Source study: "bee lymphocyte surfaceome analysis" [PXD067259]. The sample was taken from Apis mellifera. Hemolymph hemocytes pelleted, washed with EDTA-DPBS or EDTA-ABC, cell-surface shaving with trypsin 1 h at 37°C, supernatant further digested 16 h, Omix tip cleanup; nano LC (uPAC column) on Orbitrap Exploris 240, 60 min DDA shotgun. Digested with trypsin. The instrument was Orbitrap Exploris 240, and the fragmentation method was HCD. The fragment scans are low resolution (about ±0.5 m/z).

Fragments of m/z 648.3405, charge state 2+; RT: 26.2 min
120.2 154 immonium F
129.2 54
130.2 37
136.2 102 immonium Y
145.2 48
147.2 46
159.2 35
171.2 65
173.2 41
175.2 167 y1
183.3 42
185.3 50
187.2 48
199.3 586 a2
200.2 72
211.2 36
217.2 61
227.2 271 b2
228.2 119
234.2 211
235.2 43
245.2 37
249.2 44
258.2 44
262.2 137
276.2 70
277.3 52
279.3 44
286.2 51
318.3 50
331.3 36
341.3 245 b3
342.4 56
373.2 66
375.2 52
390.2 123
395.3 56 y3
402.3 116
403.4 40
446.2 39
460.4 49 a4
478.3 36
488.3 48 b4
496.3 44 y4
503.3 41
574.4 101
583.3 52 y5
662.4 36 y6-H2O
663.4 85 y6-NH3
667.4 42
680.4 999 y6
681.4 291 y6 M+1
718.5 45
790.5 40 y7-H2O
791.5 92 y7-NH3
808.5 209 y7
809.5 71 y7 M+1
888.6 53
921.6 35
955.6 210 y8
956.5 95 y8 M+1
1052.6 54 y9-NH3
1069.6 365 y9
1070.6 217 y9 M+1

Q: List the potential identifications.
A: {"LINFQPSTGYR": "99%"}

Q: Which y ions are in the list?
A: y1, y3, y4, y5, y6, y7, y8 and y9.

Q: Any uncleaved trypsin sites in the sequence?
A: Zero missed sites.

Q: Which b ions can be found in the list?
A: b2, b3 and b4.